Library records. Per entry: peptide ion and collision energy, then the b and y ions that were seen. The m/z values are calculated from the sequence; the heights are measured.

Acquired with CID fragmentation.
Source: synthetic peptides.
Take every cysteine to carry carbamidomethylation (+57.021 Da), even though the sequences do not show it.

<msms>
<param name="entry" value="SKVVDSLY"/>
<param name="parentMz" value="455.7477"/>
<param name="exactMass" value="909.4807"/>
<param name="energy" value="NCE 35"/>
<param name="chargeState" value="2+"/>
<mz_array>182.081 216.134 295.165 315.203 365.211 382.197 414.271 497.224 529.298 596.293 616.330 695.361 729.414</mz_array>
<intensity_array>440 100 60 30 50 70 509 400 120 40 50 150 999</intensity_array>
<annotation>"y1" "b2" "y2" "b3" "b7++" "y3" "b4" "y4" "b5" "y5" "b6" "y6" "b7"</annotation>
</msms>

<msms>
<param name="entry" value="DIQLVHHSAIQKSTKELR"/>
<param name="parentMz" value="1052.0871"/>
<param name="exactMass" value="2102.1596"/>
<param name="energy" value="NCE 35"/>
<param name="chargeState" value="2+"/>
<mz_array>357.177 470.261 569.329 646.388 699.397 706.388 733.420 767.926 817.460 843.447 861.515 874.002 908.489 930.479 938.032 965.031 989.574 994.574 1001.516 1102.658 1114.600 1173.695 1242.659 1260.727 1370.754 1397.786 1534.845 1633.913 1686.929 1815.971 1929.055</mz_array>
<intensity_array>30 40 30 20 30 70 70 100 30 80 50 50 20 50 30 270 70 999 50 50 40 110 60 230 40 250 190 30 10 20 20</intensity_array>
<annotation>"b3" "b4" "b5" "y5" "y12++" "b6" "y6" "y13++" "y14++" "b7" "y7" "y15++" "b16++" "b8" "y16++" "b17++" "y8" "y17++" "b9" "y9" "b10" "y10" "b11" "y11" "b12" "y12" "y13" "y14" "b15" "b16" "b17"</annotation>
</msms>

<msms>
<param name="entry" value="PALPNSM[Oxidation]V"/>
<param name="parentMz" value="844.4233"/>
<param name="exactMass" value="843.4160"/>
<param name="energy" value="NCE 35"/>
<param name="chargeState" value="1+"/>
<mz_array>352.154 493.277 563.249 580.309 676.333 727.344</mz_array>
<intensity_array>40 20 999 50 260 80</intensity_array>
<annotation>"y3" "b5" "y5" "b6" "y6" "b7"</annotation>
</msms>

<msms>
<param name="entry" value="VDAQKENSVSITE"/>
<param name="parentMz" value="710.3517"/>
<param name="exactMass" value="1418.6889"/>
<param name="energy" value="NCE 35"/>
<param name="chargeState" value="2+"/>
<mz_array>215.103 249.108 286.140 362.192 414.198 449.224 529.759 542.293 548.293 567.786 586.301 603.304 635.325 636.825 660.818 671.336 749.368 785.379 872.411 878.410 971.479 1006.505 1058.511 1134.564 1171.595 1205.601</mz_array>
<intensity_array>10 390 10 50 50 310 60 60 60 90 80 210 120 539 20 60 30 130 100 40 999 100 160 20 639 30</intensity_array>
<annotation>"b2" "y2" "b3" "y3" "b4" "y4" "b10++" "b5" "y5" "y10++" "b11++" "y11++" "y6" "b12++" "y12++" "b6" "y7" "b7" "b8" "y8" "b9" "y9" "b10" "y10" "b11" "y11"</annotation>
</msms>

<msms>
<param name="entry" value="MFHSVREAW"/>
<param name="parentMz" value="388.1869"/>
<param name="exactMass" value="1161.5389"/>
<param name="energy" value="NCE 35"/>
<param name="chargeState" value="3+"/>
<mz_array>205.097 252.107 276.134 279.116 301.641 374.193 379.692 405.177 416.175 442.722 444.213 479.732 503.207 516.257 561.278 602.276 747.378</mz_array>
<intensity_array>210 20 20 40 70 50 220 10 60 100 70 549 10 999 70 40 50</intensity_array>
<annotation>"y1" "b4++" "y2" "b2" "b5++" "y6++" "b6++" "y3" "b3" "y7++" "b7++" "b8++" "b4" "y8++" "y4" "b5" "y6"</annotation>
</msms>

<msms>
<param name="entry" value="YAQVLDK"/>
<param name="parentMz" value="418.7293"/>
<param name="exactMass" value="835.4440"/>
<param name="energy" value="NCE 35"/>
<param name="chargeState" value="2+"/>
<mz_array>147.113 235.108 262.140 301.679 363.166 375.224 462.235 474.292 575.319 602.351 673.388 690.346</mz_array>
<intensity_array>40 410 120 30 120 150 70 320 60 999 250 50</intensity_array>
<annotation>"y1" "b2" "y2" "y5++" "b3" "y3" "b4" "y4" "b5" "y5" "y6" "b6"</annotation>
</msms>

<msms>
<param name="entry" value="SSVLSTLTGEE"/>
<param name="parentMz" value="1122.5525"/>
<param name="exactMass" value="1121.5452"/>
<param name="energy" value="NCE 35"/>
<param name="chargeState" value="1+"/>
<mz_array>387.224 435.172 474.256 548.256 575.304 649.304 688.388 736.336 789.435 846.457 849.420 948.488 975.499 1035.520</mz_array>
<intensity_array>11 57 11 125 23 102 136 216 250 170 148 57 999 23</intensity_array>
<annotation>"b4" "y4" "b5" "y5" "b6" "y6" "b7" "y7" "b8" "b9" "y8" "y9" "b10" "y10"</annotation>
</msms>

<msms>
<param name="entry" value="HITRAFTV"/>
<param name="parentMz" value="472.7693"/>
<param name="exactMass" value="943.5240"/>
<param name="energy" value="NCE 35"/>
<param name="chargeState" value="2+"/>
<mz_array>219.134 251.150 290.172 363.706 414.230 437.239 508.299 579.336 593.341 694.388 726.405 807.472 827.452</mz_array>
<intensity_array>50 360 30 160 420 10 10 20 30 999 80 280 40</intensity_array>
<annotation>"y2" "b2" "b5++" "b6++" "b7++" "y4" "b4" "b5" "y5" "y6" "b6" "y7" "b7"</annotation>
</msms>

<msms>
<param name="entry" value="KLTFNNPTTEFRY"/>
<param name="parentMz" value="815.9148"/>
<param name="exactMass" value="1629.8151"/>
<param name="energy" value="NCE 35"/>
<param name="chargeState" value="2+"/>
<mz_array>242.186 338.182 343.234 359.698 408.224 408.698 457.224 485.251 490.302 571.267 573.793 604.345 614.293 644.801 647.327 695.325 715.341 718.388 725.378 751.867 913.441 916.489 1017.536 1027.484 1141.527 1146.579 1288.596 1293.647 1389.643 1502.727</mz_array>
<intensity_array>20 60 30 10 140 30 10 360 40 50 40 90 120 40 20 30 200 150 659 90 999 20 40 370 300 250 150 50 270 140</intensity_array>
<annotation>"b2" "y2" "b3" "b6++" "b7++" "y6++" "y7++" "y3" "b4" "y9++" "b10++" "b5" "y4" "y10++" "b11++" "y11++" "y5" "b6" "b12++" "y12++" "y7" "b8" "b9" "y8" "y9" "b10" "y10" "b11" "y11" "y12"</annotation>
</msms>

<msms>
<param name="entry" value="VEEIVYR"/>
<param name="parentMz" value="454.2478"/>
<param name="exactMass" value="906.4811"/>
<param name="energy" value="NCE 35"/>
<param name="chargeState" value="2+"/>
<mz_array>175.119 229.118 338.182 340.192 358.161 404.714 437.251 471.245 550.335 570.313 679.377 733.377 808.420</mz_array>
<intensity_array>40 490 160 10 170 10 280 100 250 60 999 20 70</intensity_array>
<annotation>"y1" "b2" "y2" "y5++" "b3" "y6++" "y3" "b4" "y4" "b5" "y5" "b6" "y6"</annotation>
</msms>

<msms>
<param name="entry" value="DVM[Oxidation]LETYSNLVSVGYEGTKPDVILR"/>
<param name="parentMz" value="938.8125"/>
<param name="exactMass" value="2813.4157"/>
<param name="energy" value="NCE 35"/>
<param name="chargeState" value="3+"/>
<mz_array>362.138 475.222 500.355 564.325 604.265 645.856 674.367 705.312 712.435 723.901 767.417 816.951 840.530 868.376 873.493 930.515 955.408 974.031 998.599 1052.001 1055.563 1106.086 1170.608 1182.535 1227.150 1264.117 1281.603 1300.667 1347.727</mz_array>
<intensity_array>120 60 30 10 90 30 200 70 80 70 290 150 30 340 50 130 20 599 20 20 539 999 619 40 450 20 50 50 10</intensity_array>
<annotation>"b3" "b4" "y4" "y10++" "b5" "y11++" "y12++" "b6" "y6" "y13++" "y14++" "y15++" "y7" "b7" "y16++" "y17++" "b8" "y18++" "y9" "b19++" "y19++" "y20++" "y21++" "b10" "y22++" "b23++" "b11" "y23++" "y12"</annotation>
</msms>